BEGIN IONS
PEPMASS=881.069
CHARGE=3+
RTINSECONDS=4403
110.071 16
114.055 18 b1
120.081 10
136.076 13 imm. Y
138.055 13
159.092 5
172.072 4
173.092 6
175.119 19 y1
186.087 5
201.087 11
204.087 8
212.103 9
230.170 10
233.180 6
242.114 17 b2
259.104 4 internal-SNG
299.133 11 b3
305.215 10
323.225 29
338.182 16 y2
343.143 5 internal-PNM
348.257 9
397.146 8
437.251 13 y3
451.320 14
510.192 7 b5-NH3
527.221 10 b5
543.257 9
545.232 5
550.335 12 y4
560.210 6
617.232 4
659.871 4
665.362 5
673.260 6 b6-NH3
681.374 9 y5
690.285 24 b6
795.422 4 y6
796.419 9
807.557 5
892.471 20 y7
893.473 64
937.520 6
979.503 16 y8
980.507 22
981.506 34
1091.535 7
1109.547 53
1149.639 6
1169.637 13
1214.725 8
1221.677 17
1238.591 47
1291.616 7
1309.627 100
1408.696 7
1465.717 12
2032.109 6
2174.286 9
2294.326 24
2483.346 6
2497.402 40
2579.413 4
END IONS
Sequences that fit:
- [Acetyl]-AQGNNYGQTSNGVAEESPNMLVYR	0.99
Modified residues: acetylation on the N-terminus
Calculated monoisotopic mass: 2640.1874 Da
Matched intensity: 24%
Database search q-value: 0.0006
Protein: Regulator of G-protein signaling 7 (Rgs7, P49803)
Species: Rattus norvegicus
Residues the ladder does not order: G7-E16

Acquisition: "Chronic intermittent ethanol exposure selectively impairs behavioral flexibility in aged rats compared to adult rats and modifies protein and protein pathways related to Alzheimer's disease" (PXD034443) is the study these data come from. The biological source of the sample is Rattus norvegicus. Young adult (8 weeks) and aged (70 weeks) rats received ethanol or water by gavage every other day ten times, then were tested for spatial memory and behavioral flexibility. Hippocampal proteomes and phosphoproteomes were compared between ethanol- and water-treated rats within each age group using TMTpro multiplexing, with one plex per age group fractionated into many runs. Experimental condition: material: hippocampus; time: aged (70 weeks old at start); tmt mix: ethanol gavage and water gavage rats; fraction: 5. Digestion of the proteins employed trypsin. MS/MS acquired on Q Exactive HF.